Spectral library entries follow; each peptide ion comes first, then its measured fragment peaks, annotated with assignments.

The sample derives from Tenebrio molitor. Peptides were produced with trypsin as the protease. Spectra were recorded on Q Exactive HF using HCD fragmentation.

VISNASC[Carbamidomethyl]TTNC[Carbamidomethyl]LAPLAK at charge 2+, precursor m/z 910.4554
  428.286 <100%> y(4)
  129.102 <41%> y(1)-H2O
  185.165 <41%> a(2)
  1335.647 <32%> y(12)
  499.325 <26%> y(5)
  136.076 <24%>
  302.574 <23%>
  213.159 <23%> b(2)
  147.113 <20%> y(1)
  650.317 <20%>
  1088.583 <18%> y(10)
  1248.587 <18%> y(11)
  218.151 <18%> y(2)
  202.082 <17%>
  235.144 <15%>
  1336.629 <15%>
  273.119 <14%> int(SNA)
  866.452 <13%>
  175.118 <12%>
  110.072 <12%>
  706.485 <12%>
  893.435 <11%>
  886.474 <10%> y(8)
  892.436 <10%>
  988.526 <10%>
  282.180 <10%> b(3)-H2O
  1607.733 <10%> y(15)
  263.139 <10%>
  994.455 <10%>
  178.053 <9%>
  881.917 <9%>
  120.081 <9%>
  485.275 <9%> b(5)
  612.406 <9%> y(6)
  1406.684 <8%> y(13)
  130.086 <8%> y(1)-NH3
  211.144 <8%>
  138.054 <8%>
  881.431 <8%>
  204.086 <8%>
  300.191 <7%> b(3)
  987.524 <7%> y(9)
  838.429 <7%>
  924.441 <7%>
  468.284 <7%>
  193.097 <7%>
  836.404 <7%>
  772.430 <6%> y(7)
  537.299 <6%>
  126.055 <6%>
  1337.650 <6%>
  1261.609 <6%>
  923.429 <6%>
  428.222 <6%>
  228.134 <6%>
  711.443 <6%>
  861.422 <6%>
  1089.560 <6%>
  244.165 <6%>
  1407.634 <6%>
  668.391 <6%>
  201.123 <6%> y(2)-NH3
  1189.530 <5%>
  1162.544 <5%>
  355.198 <5%>
  706.614 <5%>
  626.312 <5%>
  357.251 <5%>
  1072.474 <5%>
  821.319 <5%>
  861.959 <5%>
  1005.477 <5%>
  391.198 <5%>
  240.135 <5%>
  845.422 <5%>
  1262.556 <5%>
  1329.595 <5%>
  937.512 <5%>
  159.091 <5%>
  239.175 <5%>
  285.157 <5%>
  187.143 <5%>
  183.149 <5%>
  372.185 <5%>
  543.231 <5%>
  681.328 <5%>
  816.365 <4%> b(8)-NH3
  684.428 <4%>
  860.407 <4%>
  204.134 <4%>
  255.106 <4%> int(SNA-H2O)
  246.181 <4%>
  608.272 <4%>
  633.293 <4%>
  397.211 <4%> b(4)-NH3
  226.118 <4%>
  424.225 <4%>
  133.042 <4%> imm(C(cam))
  232.140 <4%>
  247.108 <4%>
Chance of being right: 99%

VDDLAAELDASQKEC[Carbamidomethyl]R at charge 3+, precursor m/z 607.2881
  129.102 <100%>
  136.076 <88%>
  292.129 <70%>
  784.468 <58%>
  970.550 <57%>
  264.134 <54%>
  697.438 <52%>
  330.129 <49%> b(3)
  405.214 <43%>
  120.081 <42%>
  689.327 <40%> y(12)++
  993.439 <39%> y(8)
  175.119 <39%> y(1)
  688.354 <37%>
  541.286 <37%>
  226.118 <37%>
  147.113 <36%>
  653.807 <33%> y(11)++
  201.029 <31%>
  110.072 <29%>
  878.415 <29%> y(7)
  143.118 <29%>
  215.103 <27%> b(2)
  201.123 <26%>
  807.378 <25%> y(6)
  733.390 <24%>
  201.087 <24%>
  1106.525 <23%> y(9)
  187.108 <23%> a(2)
  229.119 <22%>
  244.129 <21%>
  272.125 <21%> int(AAE)
  173.128 <21%>
  130.087 <19%>
  214.155 <18%>
  430.209 <18%>
  650.374 <18%>
  169.097 <17%>
  335.150 <16%> y(2)
  553.766 <16%> y(9)++
  759.397 <15%>
  143.082 <14%>
  407.193 <13%>
  157.134 <13%>
  344.145 <13%> int(DDL)
  1235.576 <13%> y(10)
  209.091 <13%>
  618.288 <13%> y(10)++
  816.458 <13%>
  988.453 <13%>
  242.150 <13%>
  300.155 <13%> int(DLA)
  186.123 <13%>
  141.102 <12%>
  592.287 <12%> y(4)
  497.222 <12%> y(8)++
  879.406 <12%>
  200.139 <12%>
  945.493 <11%>
  874.410 <11%>
  900.462 <11%>
  926.515 <10%>
  415.182 <10%> int(DDLA)
  860.890 <10%> y(15)++
  720.343 <10%> y(5)
  570.324 <10%>
  227.175 <10%>
  439.712 <10%> y(7)++
  207.113 <10%>
  199.180 <10%>
  185.091 <10%>
  787.400 <10%>
  445.239 <9%>
  1307.599 <9%> y(11) isotope
  803.385 <9%> y(14)++
  173.092 <9%>
  234.144 <9%>
  286.140 <9%>
  157.097 <9%>
  159.076 <9%>
  159.092 <9%>
  972.482 <9%>
  115.087 <9%>
  283.140 <9%>
  571.971 <9%>
  171.112 <9%>
  712.408 <8%>
  832.450 <8%>
  258.145 <8%>
  760.388 <8%>
  464.191 <8%> y(3)
  571.343 <8%>
  230.077 <8%>
  201.049 <8%>
  260.197 <8%>
  589.292 <8%>
  641.359 <8%>
  215.139 <8%>
  185.128 <8%>
  1306.593 <7%> y(11)
Chance of being right: 99%

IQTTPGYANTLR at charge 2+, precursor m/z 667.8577
  178.053 <100%>
  891.469 <96%> y(8)
  1093.563 <62%> y(10)
  129.102 <50%>
  136.076 <47%> imm(Y)
  242.150 <43%> b(2)
  280.129 <41%>
  895.418 <23%>
  175.119 <22%> y(1)
  131.118 <21%>
  1105.553 <21%>
  110.072 <20%>
  865.422 <19%>
  186.087 <17%>
  147.113 <17%>
  183.149 <17%>
  359.029 <15%>
  992.514 <15%> y(9)
  181.097 <15%>
  446.236 <14%> y(8)++
  225.123 <13%> b(2)-NH3
  133.043 <13%>
  782.327 <13%>
  120.081 <12%>
  308.125 <12%>
  117.066 <12%>
  130.087 <11%>
  187.072 <11%>
  210.026 <11%>
  185.091 <11%>
  173.128 <10%>
  794.416 <10%> y(7)
  218.150 <10%>
  325.187 <10%> b(3)-H2O
  235.108 <9%>
  660.349 <9%>
  330.167 <9%>
  211.144 <9%>
  217.081 <9%>
  692.325 <9%>
  1026.453 <8%>
  292.129 <8%> int(GYA)
  426.234 <8%> b(4)-H2O
  1025.462 <8%>
  143.118 <8%>
  473.089 <8%>
  214.082 <8%>
  732.416 <8%>
  276.167 <7%>
  847.448 <7%>
  1041.555 <7%>
  160.043 <7%>
  212.103 <7%>
  262.118 <7%>
  1008.498 <6%>
  159.076 <6%>
  343.197 <6%> b(3)
  226.119 <6%>
  553.284 <6%>
  874.444 <6%> y(8)-NH3
  496.241 <6%>
  574.331 <6%> y(5)
  872.424 <6%>
  216.099 <6%>
  473.256 <6%>
  232.093 <5%>
  141.066 <5%>
  204.098 <5%>
  472.753 <5%>
  944.490 <5%>
  1061.549 <5%>
  791.384 <5%>
  144.077 <5%>
  605.305 <5%>
  521.270 <5%>
  199.180 <5%>
  521.781 <5%>
  1049.524 <5%>
  649.299 <5%>
  848.427 <5%>
  171.113 <5%>
  197.128 <4%>
  535.198 <4%>
  1057.533 <4%>
  648.280 <4%>
  1092.517 <4%>
  200.139 <4%>
  201.123 <4%>
  602.302 <4%>
  948.484 <4%>
  272.171 <4%>
  1204.581 <4%>
  228.134 <4%>
  421.154 <4%>
  888.404 <4%>
  302.560 <4%>
  176.020 <4%>
  382.209 <4%>
  257.125 <4%>
  593.304 <4%>
Chance of being right: 99%

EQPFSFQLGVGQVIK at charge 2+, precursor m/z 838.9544
  700.436 <100%> y(7)
  217.134 <96%>
  572.342 <87%>
  120.081 <81%> imm(F)
  1175.679 <80%> y(11)
  1419.800 <68%> y(13)
  813.522 <66%> y(8)
  129.066 <64%>
  544.346 <63%> y(5)
  245.129 <57%>
  129.102 <56%> y(1)-H2O
  240.098 <52%> b(2)-H2O
  332.160 <52%> int(PFS)
  258.111 <48%> b(2)
  1088.649 <43%> y(10)
  147.113 <40%> y(1)
  710.405 <38%> y(13)++
  147.077 <34%>
  404.196 <34%>
  136.076 <34%>
  314.150 <33%> int(PFS-H2O)
  260.197 <30%> y(2)
  175.119 <28%>
  607.286 <27%> int(PFSFQ)
  924.555 <27%> y(9)-NH3
  941.589 <25%>
  241.081 <25%> b(2)-NH3
  313.151 <24%>
  629.771 <21%>
  833.448 <21%>
  799.510 <21%>
  143.118 <20%>
  200.139 <20%>
  373.145 <20%>
  285.156 <19%> int(VGQ)
  201.087 <19%>
  110.072 <19%>
  898.589 <19%>
  685.429 <18%>
  230.076 <18%>
  720.375 <18%> int(PFSFQL)
  130.086 <17%> y(1)-NH3
  256.202 <17%>
  212.103 <17%>
  260.107 <16%>
  232.112 <16%>
  426.236 <16%>
  1323.756 <16%>
  216.113 <16%>
  228.134 <15%>
  345.157 <15%>
  798.515 <15%>
  1056.442 <15%>
  359.265 <15%> y(3)
  1322.762 <15%>
  133.043 <15%>
  337.151 <14%> b(3)-H2O
  491.225 <14%>
  461.217 <14%>
  643.419 <14%> y(6)
  301.114 <13%>
  554.333 <13%>
  794.367 <13%>
  295.141 <12%>
  1160.612 <12%>
  226.119 <12%>
  832.947 <12%>
  173.093 <12%>
  272.172 <12%>
  1227.566 <12%>
  398.242 <12%> int(QLGV)
  183.148 <12%>
  876.457 <11%>
  235.107 <11%>
  701.896 <11%> y(13)-NH3++
  216.100 <11%>
  213.086 <11%>
  589.284 <10%>
  1061.539 <10%>
  897.578 <10%>
  186.089 <10%>
  484.220 <10%> b(4)-H2O
  227.103 <10%>
  451.235 <10%>
  155.082 <10%>
  249.124 <10%>
  223.072 <10%>
  199.181 <10%>
  201.124 <10%>
  592.280 <10%>
  373.193 <10%>
  159.092 <10%>
  899.572 <9%>
  433.221 <9%>
  213.160 <9%>
  170.061 <9%>
  496.258 <9%>
  1177.668 <9%>
  910.391 <9%>
  211.144 <9%>
Chance of being right: 99%